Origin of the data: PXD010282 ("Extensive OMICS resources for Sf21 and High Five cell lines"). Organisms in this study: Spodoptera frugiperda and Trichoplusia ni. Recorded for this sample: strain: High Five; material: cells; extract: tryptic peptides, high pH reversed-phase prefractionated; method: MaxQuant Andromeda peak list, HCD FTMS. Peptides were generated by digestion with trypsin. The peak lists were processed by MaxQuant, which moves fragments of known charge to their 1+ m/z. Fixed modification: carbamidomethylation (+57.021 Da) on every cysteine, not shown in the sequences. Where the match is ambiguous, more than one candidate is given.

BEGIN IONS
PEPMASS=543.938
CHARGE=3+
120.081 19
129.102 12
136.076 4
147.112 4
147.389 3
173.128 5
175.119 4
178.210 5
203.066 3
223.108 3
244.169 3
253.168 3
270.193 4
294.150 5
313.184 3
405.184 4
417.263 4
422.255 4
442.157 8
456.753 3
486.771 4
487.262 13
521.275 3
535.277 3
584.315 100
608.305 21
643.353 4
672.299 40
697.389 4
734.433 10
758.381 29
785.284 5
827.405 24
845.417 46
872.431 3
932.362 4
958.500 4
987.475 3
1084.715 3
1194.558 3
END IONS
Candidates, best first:
1. LRFPEDSISYQM[Oxidation]K - 99%
Modifications: oxidation on M12 | Molecular formula: C72H112N18O23S | Calculated monoisotopic mass: 1628.7868 Da | Share of listed intensity explained: 55% | Backbone bonds with an ion: 8 of 12 | Protein match: Uncharacterized protein LOC113496321 (LOC113496321, A0A7E5VSG0) | Observed mass: 1628.792 Da
Peak annotations: 120.081 -> immonium F | 129.102 -> y1-H2O | 136.076 -> immonium Y | 147.112 -> y1 | 203.066 -> int DS | 253.168 -> b2-NH3 | 270.193 -> b2 | 294.150 -> y2 | 405.184 -> y3-NH3 | 417.263 -> b3 | 521.275 -> y4-CH4SO | 608.305 -> y5-CH4SO | 643.353 -> b5 | 672.299 -> y5 | 758.381 -> b6 | 827.405 -> b7-H2O | 845.417 -> b7 | 872.431 -> y7 | 958.500 -> b8